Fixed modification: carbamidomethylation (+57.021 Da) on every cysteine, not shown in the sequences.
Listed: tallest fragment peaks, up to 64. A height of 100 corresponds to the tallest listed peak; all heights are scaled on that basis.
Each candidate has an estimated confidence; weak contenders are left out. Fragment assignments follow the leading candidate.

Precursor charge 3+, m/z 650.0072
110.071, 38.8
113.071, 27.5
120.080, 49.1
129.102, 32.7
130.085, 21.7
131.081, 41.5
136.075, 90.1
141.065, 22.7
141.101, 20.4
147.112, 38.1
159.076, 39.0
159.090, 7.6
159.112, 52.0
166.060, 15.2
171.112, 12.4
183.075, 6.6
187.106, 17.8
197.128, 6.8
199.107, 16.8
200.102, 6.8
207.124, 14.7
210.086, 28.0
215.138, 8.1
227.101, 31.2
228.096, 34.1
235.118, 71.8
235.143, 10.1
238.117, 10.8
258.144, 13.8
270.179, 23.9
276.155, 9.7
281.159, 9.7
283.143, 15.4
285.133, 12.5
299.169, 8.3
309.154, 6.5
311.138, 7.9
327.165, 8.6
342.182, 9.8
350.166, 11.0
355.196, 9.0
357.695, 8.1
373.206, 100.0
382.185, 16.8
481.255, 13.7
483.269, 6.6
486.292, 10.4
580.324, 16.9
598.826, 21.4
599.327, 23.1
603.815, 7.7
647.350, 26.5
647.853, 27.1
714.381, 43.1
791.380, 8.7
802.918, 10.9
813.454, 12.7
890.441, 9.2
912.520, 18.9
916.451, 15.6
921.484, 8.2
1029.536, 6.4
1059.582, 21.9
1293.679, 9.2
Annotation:
| m/z | ion |
|---|---|
| 110.071 | immonium H |
| 120.080 | immonium F |
| 129.102 | y1-H2O |
| 130.085 | y1-NH3 |
| 131.081 | a2 |
| 136.075 | immonium Y |
| 141.065 | b2-H2O |
| 147.112 | y1 |
| 159.076 | b2 |
| 187.106 | y3²⁺ |
| 197.128 | internal VP |
| 199.107 | internal PE-CO |
| 207.124 | internal PH-CO |
| 227.101 | internal PE |
| 228.096 | b3-H2O |
| 235.118 | internal PH |
| 258.144 | y2-H2O |
| 276.155 | y2 |
| 283.143 | internal YF-CO |
| 285.133 | internal HF |
| 311.138 | internal YF |
| 327.165 | b4-H2O |
| 342.182 | internal PML |
| 350.166 | internal SVY |
| 355.196 | y3-H2O |
| 357.695 | y6²⁺ |
| 373.206 | y3 |
| 382.185 | internal FPH |
| 481.255 | internal PHFV |
| 483.269 | internal HFVV |
| 486.292 | y4 |
| 580.324 | internal PHFVV |
| 598.826 | y10²⁺ |
| 599.327 | y5-H2O |
| 647.350 | y11²⁺ |
| 647.853 | y11²⁺ 13C |
| 714.381 | y6 |
| 813.454 | y7 |
| 912.520 | y8 |
| 1059.582 | y9 |
Top hit: GTSVYFPHFVVPMLPEK - secure, 99%
Mods: none
Chemical formula: C94H138N20O23S
Calculated monoisotopic mass: 1946.9964 Da
Error: +1.7 ppm
Intensity explained: 76%
Bond coverage: 11 of 16
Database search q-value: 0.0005
Observed mass: 1947.000 Da

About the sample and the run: Digested with trypsin. Instrument: Q Exactive; fragmentation: HCD.